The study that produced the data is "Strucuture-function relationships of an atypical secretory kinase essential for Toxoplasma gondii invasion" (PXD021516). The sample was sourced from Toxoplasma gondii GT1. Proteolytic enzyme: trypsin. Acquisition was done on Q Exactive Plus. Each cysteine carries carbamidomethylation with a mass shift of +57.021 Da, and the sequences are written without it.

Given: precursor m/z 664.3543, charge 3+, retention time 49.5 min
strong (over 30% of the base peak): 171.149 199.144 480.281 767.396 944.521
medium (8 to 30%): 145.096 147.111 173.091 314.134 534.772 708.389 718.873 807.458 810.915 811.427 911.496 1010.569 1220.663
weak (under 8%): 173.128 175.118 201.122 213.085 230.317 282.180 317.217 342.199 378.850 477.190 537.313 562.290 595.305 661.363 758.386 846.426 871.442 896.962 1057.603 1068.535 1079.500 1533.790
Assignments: 147.111 is y1, 317.217 is y3, 480.281 is y4, 595.305 is y5, 708.389 is y6, 807.458 is y7, 944.521 is y8, 1057.603 is y9, 1220.663 is y10, 661.363 is y11++, 718.873 is y12++, 1533.790 is y13, 767.396 is y13++, 810.915 is y14++, 846.426 is y15++, 896.962 is y16++, 199.144 is b2, 758.386 is y13-H2O++, 282.180 is b3-H2O, 171.149 is a2, 145.096 is internal-TA-CO, 173.091 is internal-TA, 173.128 is internal-VT-CO, 201.122 is internal-VT, 213.085 is internal-PD, 314.134 is internal-PDT
Candidates:
1. VVTASPDTYLHVIDYGLK [99%]
Modifications: none
Elemental formula: C92H143N21O28
Calculated monoisotopic mass: 1990.0411 Da
Share of listed intensity explained: 84%
Cleavages seen: 15 of 17
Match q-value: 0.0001
Protein: Formate/nitrite transporter protein (TGGT1_209800, A0A125YSC6)
Protein's organism: Toxoplasma gondii